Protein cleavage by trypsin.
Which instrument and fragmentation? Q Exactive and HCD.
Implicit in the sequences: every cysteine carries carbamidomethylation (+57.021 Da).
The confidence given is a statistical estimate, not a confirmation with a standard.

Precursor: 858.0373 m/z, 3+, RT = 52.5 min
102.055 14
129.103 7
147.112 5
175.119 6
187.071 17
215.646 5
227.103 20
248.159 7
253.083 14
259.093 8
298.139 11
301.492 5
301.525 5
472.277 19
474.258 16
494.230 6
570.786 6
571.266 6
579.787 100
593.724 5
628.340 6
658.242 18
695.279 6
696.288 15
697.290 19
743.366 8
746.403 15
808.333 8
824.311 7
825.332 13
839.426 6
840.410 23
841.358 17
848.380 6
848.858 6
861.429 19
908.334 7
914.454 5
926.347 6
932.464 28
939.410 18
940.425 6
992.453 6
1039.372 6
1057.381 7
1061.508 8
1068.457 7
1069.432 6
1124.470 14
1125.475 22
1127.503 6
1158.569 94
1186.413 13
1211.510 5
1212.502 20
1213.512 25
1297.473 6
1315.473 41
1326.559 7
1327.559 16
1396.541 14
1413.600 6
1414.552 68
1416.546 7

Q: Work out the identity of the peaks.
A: a1 at 102.06, y1-H2O at 129.10, y1 at 147.11, int GE at 187.07, int PE at 227.10, y2 at 248.16, b2 at 259.09, int PEA at 298.14, y4 at 474.26, y11-H2O^2 at 570.79, y11-NH3^2 at 571.27, y11^2 at 579.79, b10^2 at 593.72, b11^2 at 658.24, y7 at 746.40, y8 at 861.43, b8-H2O at 908.33, y9-H2O at 914.45, b8 at 926.35, y9 at 932.46, b9-H2O at 1039.37, b9 at 1057.38, y10 at 1061.51, y11 at 1158.57, b10 at 1186.41, b22^2 at 1213.51, b11-H2O at 1297.47, b11 at 1315.47, b12-H2O at 1396.54, b12 at 1414.55

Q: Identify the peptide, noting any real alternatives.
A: EEESQHGEMEEVPEADGSKPETK (very high)

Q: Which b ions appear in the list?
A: b2, b8, b9, b10, b11, b12 and b22.

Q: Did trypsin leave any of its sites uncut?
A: None present.

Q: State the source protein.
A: Telomere-associated protein RIF1 (RIF1, E1C2U2, Gallus gallus), residues 1917 to 1939.

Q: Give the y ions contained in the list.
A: y1, y2, y4, y7, y8, y9, y10 and y11.